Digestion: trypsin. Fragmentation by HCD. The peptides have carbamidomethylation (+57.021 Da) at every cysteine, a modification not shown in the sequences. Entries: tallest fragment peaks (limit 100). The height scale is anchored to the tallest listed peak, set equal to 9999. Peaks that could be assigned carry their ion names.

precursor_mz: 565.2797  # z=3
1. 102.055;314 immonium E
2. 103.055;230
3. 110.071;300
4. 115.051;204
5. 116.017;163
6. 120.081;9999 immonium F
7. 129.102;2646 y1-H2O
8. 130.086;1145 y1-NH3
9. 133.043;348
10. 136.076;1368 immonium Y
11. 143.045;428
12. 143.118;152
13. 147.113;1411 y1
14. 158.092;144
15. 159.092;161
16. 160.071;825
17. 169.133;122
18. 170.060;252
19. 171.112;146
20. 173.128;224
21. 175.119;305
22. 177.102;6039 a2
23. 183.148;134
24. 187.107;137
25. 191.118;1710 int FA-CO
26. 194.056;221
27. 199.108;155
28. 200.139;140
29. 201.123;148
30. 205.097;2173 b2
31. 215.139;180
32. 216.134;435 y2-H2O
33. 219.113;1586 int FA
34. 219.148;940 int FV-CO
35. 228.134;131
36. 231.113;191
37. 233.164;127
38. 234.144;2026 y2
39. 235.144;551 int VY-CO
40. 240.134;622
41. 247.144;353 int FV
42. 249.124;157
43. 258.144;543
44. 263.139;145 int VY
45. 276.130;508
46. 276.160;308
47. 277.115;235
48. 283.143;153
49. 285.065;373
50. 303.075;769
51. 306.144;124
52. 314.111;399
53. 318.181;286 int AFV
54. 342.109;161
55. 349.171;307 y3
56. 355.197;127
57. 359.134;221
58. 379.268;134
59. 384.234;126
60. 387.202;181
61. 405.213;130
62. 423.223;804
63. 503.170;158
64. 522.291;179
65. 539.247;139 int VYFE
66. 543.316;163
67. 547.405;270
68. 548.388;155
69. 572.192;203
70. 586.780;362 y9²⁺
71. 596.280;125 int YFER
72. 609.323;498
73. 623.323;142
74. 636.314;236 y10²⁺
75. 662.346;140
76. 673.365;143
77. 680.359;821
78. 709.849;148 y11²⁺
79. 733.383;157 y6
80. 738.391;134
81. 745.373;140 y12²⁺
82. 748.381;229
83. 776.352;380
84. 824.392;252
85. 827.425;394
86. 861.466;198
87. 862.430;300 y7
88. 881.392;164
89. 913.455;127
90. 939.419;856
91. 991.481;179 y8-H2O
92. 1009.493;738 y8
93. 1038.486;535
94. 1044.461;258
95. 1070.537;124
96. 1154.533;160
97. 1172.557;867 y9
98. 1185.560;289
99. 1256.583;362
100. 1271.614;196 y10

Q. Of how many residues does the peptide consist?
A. The peptide is 14 residues long.

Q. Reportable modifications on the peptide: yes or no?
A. No.

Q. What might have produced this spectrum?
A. GFAFVYFERIDDSK [99%]